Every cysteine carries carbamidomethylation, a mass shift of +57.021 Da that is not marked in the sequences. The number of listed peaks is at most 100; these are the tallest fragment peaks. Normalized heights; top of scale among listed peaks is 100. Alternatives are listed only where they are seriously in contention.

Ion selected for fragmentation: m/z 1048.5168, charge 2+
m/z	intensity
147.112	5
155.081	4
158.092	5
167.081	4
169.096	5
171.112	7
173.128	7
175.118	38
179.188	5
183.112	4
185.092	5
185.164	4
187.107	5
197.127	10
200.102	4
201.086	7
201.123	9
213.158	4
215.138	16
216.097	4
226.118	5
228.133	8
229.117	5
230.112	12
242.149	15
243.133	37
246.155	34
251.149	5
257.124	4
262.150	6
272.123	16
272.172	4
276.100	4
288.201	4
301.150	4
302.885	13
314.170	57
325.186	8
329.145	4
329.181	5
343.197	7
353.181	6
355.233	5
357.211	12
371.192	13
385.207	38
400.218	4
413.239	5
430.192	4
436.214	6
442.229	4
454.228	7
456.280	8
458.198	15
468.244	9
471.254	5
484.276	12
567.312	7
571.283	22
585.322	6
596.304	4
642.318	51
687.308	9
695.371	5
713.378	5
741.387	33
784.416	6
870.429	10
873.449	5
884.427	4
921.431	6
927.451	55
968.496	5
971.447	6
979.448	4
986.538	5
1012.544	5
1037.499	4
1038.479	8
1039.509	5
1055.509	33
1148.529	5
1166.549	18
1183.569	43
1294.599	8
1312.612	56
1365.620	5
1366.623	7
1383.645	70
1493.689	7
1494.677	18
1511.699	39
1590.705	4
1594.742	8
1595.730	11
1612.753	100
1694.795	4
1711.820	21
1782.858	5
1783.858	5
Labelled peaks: 175.118 (y1 +R), 246.155 (y2 +A), 458.198 (y4 +N[Ammonia-loss]D), 571.283 (y5 +L), 642.318 (y6 +A), 741.387 (y7 +V), 870.429 (y8 +E), 927.451 (y9 +G), 1055.509 (y10 +Q), 1183.569 (y11 +Q), 1312.612 (y12 +E), 1383.645 (y13 +A), 1511.699 (y14 +Q), 1612.753 (y15 +T), 1711.820 (y16 +V), 1782.858 (y17 +A), 243.133 (b2 +LE), 314.170 (b3 +A), 385.207 (b4 +A), 484.276 (b5 +V), 585.322 (b6 +T), 713.378 (b7 +Q), 784.416 (b8 +A), 158.092 (y1-NH3), 1037.499 (y10-H2O), 1038.479 (y10-NH3), 1166.549 (y11-NH3), 1294.599 (y12-H2O), 1366.623 (y13-NH3), 1493.689 (y14-H2O), 1494.677 (y14-NH3), 1594.742 (y15-H2O), 1595.730 (y15-NH3), 1694.795 (y16-NH3), 567.312 (b6-H2O), 695.371 (b7-H2O), 215.138 (a2), 357.211 (a4), 456.280 (a5), 1039.509 (parent-H2O 2+), 171.112 (AV internal), 173.128 (VT-CO internal), 183.112 (VT-H2O internal), 200.102 (QA internal), 201.086 (EA internal), 201.123 (VT internal), 229.117 (EV internal), 230.112 (TQ internal), 242.149 (AAV internal), 257.124 (QQ internal), 272.123 (EAA internal), 301.150 (TQA internal), 329.145 (QAE internal), 329.181 (VTQ internal), 343.197 (AAVT internal), 371.192 (EAAV internal), 400.218 (AVTQ internal), 413.239 (EVAL internal), 430.192 (TQAE internal), 1783.858 (y17 13C)
Best match: LEAAVTQAEQQGEVALN[Ammonia-loss]DAR
Match probability: 75%

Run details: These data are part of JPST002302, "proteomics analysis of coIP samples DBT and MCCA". Organism of origin: Mus musculus. Heart lysates in RIPA buffer immunoprecipitated with anti-DBT, anti-MCCA or IgG on protein G beads; tryptic peptides analysed label-free by nanoLC C18 on Q Exactive HF, positive ESI, data-dependent acquisition. Conditions of this sample: genotype: wild type; treatment: anti-MCCA antibody pull-down. Cleaved with trypsin. Fragmentation method: HCD.